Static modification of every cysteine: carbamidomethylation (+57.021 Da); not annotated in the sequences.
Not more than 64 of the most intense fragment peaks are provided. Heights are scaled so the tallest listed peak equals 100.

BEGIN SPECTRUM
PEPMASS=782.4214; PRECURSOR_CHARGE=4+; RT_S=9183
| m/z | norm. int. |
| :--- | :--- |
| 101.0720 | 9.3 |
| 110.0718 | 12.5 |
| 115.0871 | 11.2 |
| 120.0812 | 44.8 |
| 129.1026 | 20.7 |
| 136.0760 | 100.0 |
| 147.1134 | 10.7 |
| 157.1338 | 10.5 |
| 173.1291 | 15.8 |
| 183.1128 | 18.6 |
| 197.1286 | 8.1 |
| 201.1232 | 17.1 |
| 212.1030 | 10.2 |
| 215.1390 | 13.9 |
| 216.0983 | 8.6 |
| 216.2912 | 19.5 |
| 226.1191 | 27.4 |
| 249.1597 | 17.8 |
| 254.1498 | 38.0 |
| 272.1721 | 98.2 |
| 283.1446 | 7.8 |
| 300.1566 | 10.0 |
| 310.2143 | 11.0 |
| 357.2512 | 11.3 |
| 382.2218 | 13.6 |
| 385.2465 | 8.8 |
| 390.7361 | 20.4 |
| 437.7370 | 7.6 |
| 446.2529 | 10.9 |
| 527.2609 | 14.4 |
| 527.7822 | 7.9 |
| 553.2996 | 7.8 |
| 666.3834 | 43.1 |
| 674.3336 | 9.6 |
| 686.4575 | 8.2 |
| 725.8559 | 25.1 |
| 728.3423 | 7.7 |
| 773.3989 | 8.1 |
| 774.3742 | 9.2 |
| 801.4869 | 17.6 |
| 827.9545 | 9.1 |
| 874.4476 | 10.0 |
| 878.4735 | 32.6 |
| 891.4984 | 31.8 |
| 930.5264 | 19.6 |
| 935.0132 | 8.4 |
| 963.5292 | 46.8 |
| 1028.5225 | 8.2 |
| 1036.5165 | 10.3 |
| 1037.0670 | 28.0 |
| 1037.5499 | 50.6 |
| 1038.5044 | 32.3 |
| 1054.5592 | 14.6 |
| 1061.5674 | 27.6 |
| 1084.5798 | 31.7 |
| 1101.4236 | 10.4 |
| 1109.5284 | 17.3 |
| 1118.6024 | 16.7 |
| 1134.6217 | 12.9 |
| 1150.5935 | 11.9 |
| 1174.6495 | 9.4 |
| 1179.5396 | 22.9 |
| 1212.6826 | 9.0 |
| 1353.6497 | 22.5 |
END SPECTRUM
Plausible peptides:
1. IPVIENPQYFGITNSQLKPDTFVQHIK - 0.90
Mods: none | Monoisotopic mass: 3125.6550 Da | Precursor mass error: +0.5 ppm | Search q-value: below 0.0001 | Source protein: BDNF/NT-3 growth factors receptor (NTRK2, Q16620) | Residues: 508-534 | Protein's organism: Homo sapiens | Precursor neutral mass: 3125.656 Da
Explained peaks: 101.0720: imm(Q), 110.0718: imm(H), 120.0812: imm(F), 129.1026: y1-H2O, 136.0760: imm(Y), 147.1134: y1, 197.1286: internal-PV, 215.1390: internal-IT, 216.0983: internal-TN, 226.1191: internal-PQ, 310.2143: b3, 553.2996: internal-PVIEN, 666.3834: b6, 827.9545: y14++, 878.4735: y15++, 891.4984: b8, 935.0132: y16++, 963.5292: y17++, 1037.0670: y18++, 1037.5499: b9-NH3, 1054.5592: b9, 1061.5674: b19-H2O++, 1084.5798: y9, 1118.6024: y19++, 1212.6826: y10
Probable second peptide in the scan: GGPPFAFVEFEDPR/2 at m/z 782.88, with 212.1030: b3, 272.1721: y2, 527.2609: b6, 674.3336: b7, 773.3989: b8, 1109.5284: y9, 1353.6497: y11

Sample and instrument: Biological source: Homo sapiens. Sample details: material: brain tissue; clinical group: idiopathic Parkinson's disease. Protease for the digest: trypsin. MS/MS on Q Exactive HF, fragmentation by HCD.